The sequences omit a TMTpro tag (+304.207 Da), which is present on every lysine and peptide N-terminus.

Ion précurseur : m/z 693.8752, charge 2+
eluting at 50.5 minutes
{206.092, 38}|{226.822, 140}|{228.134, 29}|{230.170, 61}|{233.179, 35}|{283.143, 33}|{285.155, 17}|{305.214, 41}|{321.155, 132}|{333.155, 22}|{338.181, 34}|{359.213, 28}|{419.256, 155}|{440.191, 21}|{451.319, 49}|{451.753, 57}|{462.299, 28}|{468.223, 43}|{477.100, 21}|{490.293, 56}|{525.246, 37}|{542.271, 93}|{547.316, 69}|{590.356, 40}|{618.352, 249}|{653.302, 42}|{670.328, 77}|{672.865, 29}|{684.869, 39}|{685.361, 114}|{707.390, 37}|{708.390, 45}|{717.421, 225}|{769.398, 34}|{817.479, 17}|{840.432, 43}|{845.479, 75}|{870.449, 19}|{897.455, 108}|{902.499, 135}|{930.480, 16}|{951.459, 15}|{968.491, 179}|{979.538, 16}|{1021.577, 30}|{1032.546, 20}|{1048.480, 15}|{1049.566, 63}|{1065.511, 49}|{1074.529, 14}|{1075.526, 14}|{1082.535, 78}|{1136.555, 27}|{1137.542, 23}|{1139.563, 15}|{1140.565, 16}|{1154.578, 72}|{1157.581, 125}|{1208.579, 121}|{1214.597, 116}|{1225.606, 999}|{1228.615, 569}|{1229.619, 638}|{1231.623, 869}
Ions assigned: 338.181 y2, 542.271 y4, 670.328 y5, 769.398 y6, 840.432 y7, 897.455 y8, 968.491 y9, 419.256 b1, 490.293 b2, 547.316 b3, 618.352 b4, 717.421 b5, 845.479 b6, 902.499 b7, 1049.566 b8, 321.155 y2-NH3, 468.223 y3-NH3, 525.246 y4-NH3, 653.302 y5-NH3, 951.459 y9-NH3, 1032.546 b8-NH3, 462.299 a2, 590.356 a4, 817.479 a6, 1021.577 a8, 684.869 parent-H2O(2+), 685.361 parent-NH3(2+), 228.134 internal GAV, 285.155 internal VQG, 333.155 internal QGF, 305.214 whole tag
First choice: NAGAVQGFYR [high]
Modifications: only the fixed ones; Calculated monoisotopic mass: 1385.7376 Da; Precursor mass error: -1.3 ppm; Explained intensity: 34%; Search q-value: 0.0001; Observed mass: 1385.736 Da; Order taken from the database: Y9-R10

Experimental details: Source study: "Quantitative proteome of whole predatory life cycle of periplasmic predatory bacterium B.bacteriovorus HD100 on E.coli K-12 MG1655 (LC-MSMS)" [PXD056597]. organism=Bdellovibrio bacteriovorus HD100. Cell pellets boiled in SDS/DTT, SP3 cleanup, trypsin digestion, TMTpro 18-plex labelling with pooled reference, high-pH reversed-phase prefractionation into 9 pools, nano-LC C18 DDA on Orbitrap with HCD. Experimental condition: strain: HD100 and K-12 MG1655; material: cell pellet; genotype: wild type; medium: Ca/HEPES buffer. Digestion of the proteins employed trypsin. MS/MS acquired on Orbitrap Fusion Lumos.